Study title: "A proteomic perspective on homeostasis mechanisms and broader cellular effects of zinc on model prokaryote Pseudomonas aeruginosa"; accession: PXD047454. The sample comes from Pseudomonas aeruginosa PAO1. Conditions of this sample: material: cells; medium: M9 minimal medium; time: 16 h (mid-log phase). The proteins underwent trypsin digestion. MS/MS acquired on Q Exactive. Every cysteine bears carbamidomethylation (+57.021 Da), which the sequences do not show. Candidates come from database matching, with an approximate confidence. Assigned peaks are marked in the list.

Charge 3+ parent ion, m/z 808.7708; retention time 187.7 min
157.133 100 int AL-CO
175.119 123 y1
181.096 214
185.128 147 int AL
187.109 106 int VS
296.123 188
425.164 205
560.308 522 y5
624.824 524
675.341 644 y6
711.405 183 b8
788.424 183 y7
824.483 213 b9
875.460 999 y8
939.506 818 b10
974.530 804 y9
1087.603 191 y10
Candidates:
#1 LPSGGSIVIDPTEALVSIDINSAR, 0.90
Elemental formula: C105H178N28O37; Precursor mass error: -0.1 ppm; Bond coverage: 10 of 23; Protein match: Ribonuclease E (rne, Q9HZM8); Protein positions: 282-305; Taxon: Pseudomonas aeruginosa; Neutral mass: 2423.291 Da; Order not fixed by the main ion series: L1-V8, P11-A14, I20-A23